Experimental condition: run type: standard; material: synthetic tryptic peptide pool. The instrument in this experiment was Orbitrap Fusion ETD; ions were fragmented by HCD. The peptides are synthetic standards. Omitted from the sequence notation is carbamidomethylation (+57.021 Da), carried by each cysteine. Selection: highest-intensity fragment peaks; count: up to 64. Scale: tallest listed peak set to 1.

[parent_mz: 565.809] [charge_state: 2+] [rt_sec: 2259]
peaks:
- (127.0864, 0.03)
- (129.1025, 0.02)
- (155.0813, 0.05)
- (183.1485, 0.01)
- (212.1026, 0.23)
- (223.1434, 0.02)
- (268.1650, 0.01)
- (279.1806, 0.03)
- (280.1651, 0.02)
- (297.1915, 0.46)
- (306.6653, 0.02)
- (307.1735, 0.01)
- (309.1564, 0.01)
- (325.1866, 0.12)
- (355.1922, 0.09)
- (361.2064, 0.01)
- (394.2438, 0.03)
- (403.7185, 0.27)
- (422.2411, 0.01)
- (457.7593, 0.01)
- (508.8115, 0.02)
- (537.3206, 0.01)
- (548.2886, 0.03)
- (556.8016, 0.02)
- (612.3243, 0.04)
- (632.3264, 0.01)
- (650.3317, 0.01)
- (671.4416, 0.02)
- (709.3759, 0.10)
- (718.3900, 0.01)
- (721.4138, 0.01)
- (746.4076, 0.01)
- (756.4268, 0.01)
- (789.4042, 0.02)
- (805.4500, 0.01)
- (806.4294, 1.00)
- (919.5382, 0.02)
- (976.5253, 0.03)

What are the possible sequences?
GPGLPPPWGPR (very high)

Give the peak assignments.
612.3243 [y(5)], 306.6653 [y(5)++], 709.3759 [y(6)], 355.1922 [y(6)++], 806.4294 [y(7)], 403.7185 [y(7)++], 155.0813 [b(2)], 212.1026 [b(3)], 325.1866 [b(4)], 422.2411 [b(5)], 789.4042 [y(7)-NH3], 307.1735 [b(4)-H2O], 127.0864 [a(2)], 297.1915 [a(4)], 394.2438 [a(5)], 556.8016 [parent-H2O++], 268.1650 [PGL internal], 632.3264 [PPPWGP internal]